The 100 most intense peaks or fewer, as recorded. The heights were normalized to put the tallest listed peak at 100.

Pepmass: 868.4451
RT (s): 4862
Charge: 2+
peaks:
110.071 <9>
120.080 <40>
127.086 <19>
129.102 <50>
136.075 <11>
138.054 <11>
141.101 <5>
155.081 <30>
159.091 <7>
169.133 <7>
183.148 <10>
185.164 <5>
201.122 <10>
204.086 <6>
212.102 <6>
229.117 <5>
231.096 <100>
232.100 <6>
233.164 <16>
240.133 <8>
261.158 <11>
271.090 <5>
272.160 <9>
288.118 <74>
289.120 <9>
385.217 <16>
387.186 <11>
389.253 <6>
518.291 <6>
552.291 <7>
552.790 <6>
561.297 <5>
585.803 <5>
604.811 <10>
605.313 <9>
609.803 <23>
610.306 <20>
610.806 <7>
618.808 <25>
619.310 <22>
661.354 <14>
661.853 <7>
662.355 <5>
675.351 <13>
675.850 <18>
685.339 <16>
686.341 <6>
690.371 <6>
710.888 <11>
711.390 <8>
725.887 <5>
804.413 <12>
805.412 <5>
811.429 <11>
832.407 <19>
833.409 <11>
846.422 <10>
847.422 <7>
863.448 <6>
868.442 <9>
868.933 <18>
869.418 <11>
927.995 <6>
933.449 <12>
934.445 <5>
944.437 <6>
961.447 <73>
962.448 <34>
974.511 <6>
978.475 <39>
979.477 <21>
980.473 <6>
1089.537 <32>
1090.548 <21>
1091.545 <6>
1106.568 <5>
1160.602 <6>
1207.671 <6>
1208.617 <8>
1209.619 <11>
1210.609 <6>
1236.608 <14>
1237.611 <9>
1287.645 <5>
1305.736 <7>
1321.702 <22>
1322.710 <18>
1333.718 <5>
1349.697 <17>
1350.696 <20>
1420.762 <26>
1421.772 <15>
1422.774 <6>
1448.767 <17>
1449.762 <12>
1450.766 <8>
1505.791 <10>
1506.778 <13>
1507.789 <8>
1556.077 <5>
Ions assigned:
  231.096 y2
  288.118 y3
  961.447 b7
  120.080 imm(F)
  962.448 b7 iso1
  1089.537 b8
  155.081 GP internal
  1420.762 a11
  618.808 b9(2+)
  609.803 b9-H2O(2+)
  1321.702 a10
  619.310 b9(2+) iso1
  1090.548 b8 iso1
  610.306 b9-H2O(2+) iso1
  1350.696 b10 iso1
  127.086 GP-CO internal
  832.407 b6
  1322.710 a10 iso1
  675.850 b10(2+) iso1
  1349.697 b10
  1448.767 b11
  685.339 b5
  233.164 FL-CO internal
  385.217 b3
  1421.772 a11 iso1
  1236.608 b9
  675.351 b10(2+)
  804.413 a6
  933.449 a7
  1449.762 b11 iso1
  833.409 b6 iso1
  387.186 y4
  261.158 FL internal
  1209.619 a9 iso1
  1505.791 b12
  201.122 a2
  289.120 y3 iso1
  1237.611 b9 iso1
  868.442 p(2+)
  1208.617 a9
  1450.766 b11 iso2
  610.806 b9-H2O(2+) iso2
  159.091 imm(W)
  232.100 y2 iso1
  518.291 EKFL internal
  686.341 b5 iso1
  1091.545 b8 iso2
  1422.774 a11 iso2
  389.253 KFL internal
  229.117 b2
  934.445 a7 iso1
  805.412 a6 iso1
Assignment: DIRWNFEKFLVGPD (99%)
Calculated mass: 1734.8730 Da

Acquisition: The sample originates from Homo sapiens. Conditions of this sample: material: tumor tissue; clinical group: clear cell renal cell carcinoma; extract: HLA class II peptides (Tü39 and L243 immunoprecipitation). The peptides were not produced by a protease digestion step. Recorded with HCD fragmentation (instrument: LTQ Orbitrap).